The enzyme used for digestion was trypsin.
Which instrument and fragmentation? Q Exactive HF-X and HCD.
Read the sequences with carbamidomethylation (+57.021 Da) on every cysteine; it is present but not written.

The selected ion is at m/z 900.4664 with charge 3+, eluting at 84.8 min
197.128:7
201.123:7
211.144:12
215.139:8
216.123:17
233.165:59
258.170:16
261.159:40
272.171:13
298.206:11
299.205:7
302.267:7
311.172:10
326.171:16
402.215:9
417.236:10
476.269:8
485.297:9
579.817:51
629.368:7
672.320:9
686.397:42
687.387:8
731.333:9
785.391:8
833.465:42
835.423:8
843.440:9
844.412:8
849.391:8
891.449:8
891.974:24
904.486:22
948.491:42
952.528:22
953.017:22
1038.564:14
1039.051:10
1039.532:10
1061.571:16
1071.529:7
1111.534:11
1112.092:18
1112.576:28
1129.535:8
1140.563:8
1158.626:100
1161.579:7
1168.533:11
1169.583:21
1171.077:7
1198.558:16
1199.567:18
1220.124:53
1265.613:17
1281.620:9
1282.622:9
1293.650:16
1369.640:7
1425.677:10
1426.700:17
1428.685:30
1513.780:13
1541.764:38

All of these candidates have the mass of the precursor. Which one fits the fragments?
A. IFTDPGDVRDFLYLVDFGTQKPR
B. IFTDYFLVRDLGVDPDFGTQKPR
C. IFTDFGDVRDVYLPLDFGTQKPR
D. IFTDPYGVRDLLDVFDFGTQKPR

Candidate C, IFTDFGDVRDVYLPLDFGTQKPR. Series b and y, matched ions: 11 for A, 11 for B, 19 for C and 11 for D.

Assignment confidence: 0.99
Assignments:
211.144  int(LP)
233.165  a2
261.159  b2
272.171  y2
326.171  int(PLD)
417.236  y7(2+)
579.817  y10(2+)
629.368  y5
686.397  y6
833.465  y7
948.491  y8
952.528  y16(2+)
1038.564  y18(2+)
1061.571  y9
1112.092  y19(2+)
1158.626  y10
1169.583  y20(2+)
1220.124  y21(2+)
1265.613  b11
1293.650  y22(2+)
1428.685  b12
1541.764  b13